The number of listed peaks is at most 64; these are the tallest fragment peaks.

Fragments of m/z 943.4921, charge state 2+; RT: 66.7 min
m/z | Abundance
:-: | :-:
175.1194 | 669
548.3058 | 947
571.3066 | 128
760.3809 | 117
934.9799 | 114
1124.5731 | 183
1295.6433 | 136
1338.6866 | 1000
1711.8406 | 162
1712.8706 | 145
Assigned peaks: 175.1194: y1; 548.3058: y4; 760.3809: y6; 571.3066: y10(2+); 1338.6866: b13; 1711.8406: b16; 1124.5731: y10-NH3; 1295.6433: y12-NH3; 934.9799: p-NH3(2+)
Proposed sequence: IAEFLGNPGARPDVHHR [0.90]
Modifications: none; Chemical formula: C83H128N28O23; Calculated mass: 1884.9707 Da; Precursor error: -0.6 ppm; Bond coverage: 4 of 16; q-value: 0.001; Source protein: Low-affinity Fe(2+) transport protein (FET4, P40988); Protein positions: 4-20; Organism: Saccharomyces cerevisiae; Observed mass: 1884.970 Da

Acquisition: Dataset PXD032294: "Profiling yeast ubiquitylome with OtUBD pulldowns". Species of origin: Saccharomyces cerevisiae. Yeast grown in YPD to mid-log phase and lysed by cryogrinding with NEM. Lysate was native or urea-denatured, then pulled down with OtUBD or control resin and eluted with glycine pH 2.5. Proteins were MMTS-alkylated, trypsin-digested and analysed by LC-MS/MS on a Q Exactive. Sample details: material: whole cell lysate, affinity pulldown eluate; medium: YPD; time: mid-exponential phase. Proteins were subjected to digestion with trypsin. MS instrument: Q Exactive.